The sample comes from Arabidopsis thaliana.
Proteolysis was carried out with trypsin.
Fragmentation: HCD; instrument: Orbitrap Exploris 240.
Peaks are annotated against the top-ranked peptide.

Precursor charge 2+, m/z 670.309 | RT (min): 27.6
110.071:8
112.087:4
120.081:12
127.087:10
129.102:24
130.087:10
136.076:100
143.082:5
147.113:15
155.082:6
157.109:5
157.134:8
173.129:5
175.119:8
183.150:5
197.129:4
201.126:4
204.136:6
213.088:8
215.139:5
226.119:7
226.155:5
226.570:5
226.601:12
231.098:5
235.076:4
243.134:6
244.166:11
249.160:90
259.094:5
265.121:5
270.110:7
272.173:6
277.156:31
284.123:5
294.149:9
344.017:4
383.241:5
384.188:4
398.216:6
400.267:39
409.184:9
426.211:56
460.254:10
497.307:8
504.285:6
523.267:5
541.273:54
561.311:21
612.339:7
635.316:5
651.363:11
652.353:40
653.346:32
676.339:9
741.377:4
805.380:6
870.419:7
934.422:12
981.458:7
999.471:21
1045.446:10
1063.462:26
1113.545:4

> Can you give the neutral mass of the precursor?
Computed: 1338.603 Da. Method: (m/z − 1.00728) × 2.

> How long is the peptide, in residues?
It contains 11 residues.

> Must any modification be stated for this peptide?
Yes. On the peptide: oxidation on M10.

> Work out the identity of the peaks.
147.113 y(1) | 294.149 y(2) | 504.285 y(4) | 561.311 y(5) | 676.339 y(6) | 805.380 y(7) | 934.422 y(8) | 1063.462 y(9) | 277.156 b(2) | 129.102 y(1)-H2O | 130.087 y(1)-NH3 | 497.307 y(5)-CH4SO | 612.339 y(6)-CH4SO | 741.377 y(7)-CH4SO | 870.419 y(8)-CH4SO | 999.471 y(9)-CH4SO | 1045.446 y(9)-H2O | 249.160 a(2) | 270.110 DGP internal | 136.076 imm(Y)

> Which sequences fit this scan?
YLEEEDGPLM[+15.9949]K
How sure: 0.99

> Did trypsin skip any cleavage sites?
It has none.

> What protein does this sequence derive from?
Outer envelope pore protein 16-3, chloroplastic/mitochondrial (OEP163, O48528), residues 8 to 18.

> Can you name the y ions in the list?
y1, y2, y4, y5, y6, y7, y8 and y9.